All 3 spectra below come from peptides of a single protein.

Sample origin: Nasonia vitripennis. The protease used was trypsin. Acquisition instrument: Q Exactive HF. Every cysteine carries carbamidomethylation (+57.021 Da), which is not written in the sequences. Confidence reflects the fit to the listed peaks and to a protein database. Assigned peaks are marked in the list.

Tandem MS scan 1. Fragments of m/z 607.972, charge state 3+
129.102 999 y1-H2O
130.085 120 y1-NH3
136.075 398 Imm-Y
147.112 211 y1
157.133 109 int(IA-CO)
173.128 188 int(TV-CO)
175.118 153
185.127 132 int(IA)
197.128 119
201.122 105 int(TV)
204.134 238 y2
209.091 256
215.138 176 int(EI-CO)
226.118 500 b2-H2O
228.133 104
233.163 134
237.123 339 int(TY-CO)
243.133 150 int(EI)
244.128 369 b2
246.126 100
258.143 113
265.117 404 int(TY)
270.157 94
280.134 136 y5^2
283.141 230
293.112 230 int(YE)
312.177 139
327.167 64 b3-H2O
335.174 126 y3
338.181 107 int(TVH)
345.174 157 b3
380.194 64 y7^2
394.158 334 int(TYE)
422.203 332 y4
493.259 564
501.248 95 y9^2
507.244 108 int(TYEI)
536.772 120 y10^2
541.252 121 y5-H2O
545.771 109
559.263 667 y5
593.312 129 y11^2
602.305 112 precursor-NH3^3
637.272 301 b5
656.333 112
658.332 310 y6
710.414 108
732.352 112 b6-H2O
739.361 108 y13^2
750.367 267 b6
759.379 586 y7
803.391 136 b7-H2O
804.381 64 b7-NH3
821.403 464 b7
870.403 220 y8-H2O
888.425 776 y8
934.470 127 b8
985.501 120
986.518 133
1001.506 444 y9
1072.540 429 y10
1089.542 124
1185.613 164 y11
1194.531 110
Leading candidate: DKTYEIALETVHSMGK (0.99)

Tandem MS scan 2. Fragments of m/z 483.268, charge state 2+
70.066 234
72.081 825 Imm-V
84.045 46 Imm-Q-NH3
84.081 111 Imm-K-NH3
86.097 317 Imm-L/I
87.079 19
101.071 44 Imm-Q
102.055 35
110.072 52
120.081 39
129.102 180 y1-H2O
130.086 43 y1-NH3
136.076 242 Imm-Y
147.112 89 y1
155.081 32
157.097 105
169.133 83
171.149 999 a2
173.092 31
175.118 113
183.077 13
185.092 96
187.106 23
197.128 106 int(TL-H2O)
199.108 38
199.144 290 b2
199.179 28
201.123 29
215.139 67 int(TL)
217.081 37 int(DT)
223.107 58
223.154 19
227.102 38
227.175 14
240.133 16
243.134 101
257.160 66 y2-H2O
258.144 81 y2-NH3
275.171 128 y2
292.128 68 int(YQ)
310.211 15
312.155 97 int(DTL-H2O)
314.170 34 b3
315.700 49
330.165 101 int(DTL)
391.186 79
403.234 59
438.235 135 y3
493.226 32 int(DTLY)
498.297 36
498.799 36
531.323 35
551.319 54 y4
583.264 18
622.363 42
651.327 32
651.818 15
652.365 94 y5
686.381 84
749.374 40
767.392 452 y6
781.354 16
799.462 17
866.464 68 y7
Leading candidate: VVDTLYQK (0.99)

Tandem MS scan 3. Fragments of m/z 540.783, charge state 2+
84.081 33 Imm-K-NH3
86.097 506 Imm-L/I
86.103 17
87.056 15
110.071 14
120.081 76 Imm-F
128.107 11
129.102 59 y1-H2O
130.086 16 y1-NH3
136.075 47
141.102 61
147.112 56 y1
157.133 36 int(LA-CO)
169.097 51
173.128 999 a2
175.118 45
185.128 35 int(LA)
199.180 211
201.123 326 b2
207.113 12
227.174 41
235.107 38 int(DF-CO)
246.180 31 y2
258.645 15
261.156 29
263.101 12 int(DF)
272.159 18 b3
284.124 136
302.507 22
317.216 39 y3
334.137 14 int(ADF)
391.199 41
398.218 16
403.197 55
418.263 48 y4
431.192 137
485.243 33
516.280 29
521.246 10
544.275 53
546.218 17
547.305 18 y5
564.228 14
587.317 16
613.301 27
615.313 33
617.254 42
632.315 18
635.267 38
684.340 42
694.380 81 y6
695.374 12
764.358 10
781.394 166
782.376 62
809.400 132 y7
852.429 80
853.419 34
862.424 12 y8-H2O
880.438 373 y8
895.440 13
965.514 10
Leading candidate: SLADFETAVK (0.99)
Probably co-isolated: LIPADFIAPAQSHNK, charge 3, m/z 541.29; its peaks: b2 227.17, y2 261.16, y4 485.24, y5 613.30, y6 684.34, y7 781.39, y8 852.43, y9 965.51

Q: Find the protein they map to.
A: PCI domain-containing protein (A0A7M6UV03).

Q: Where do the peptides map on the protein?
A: SLADFETAVK (299-308), DKTYEIALETVHSMGK (395-410), VVDTLYQK (411-418).

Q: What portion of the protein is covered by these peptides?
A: The peptides cover 34 of the 423 residues, i.e. 8%.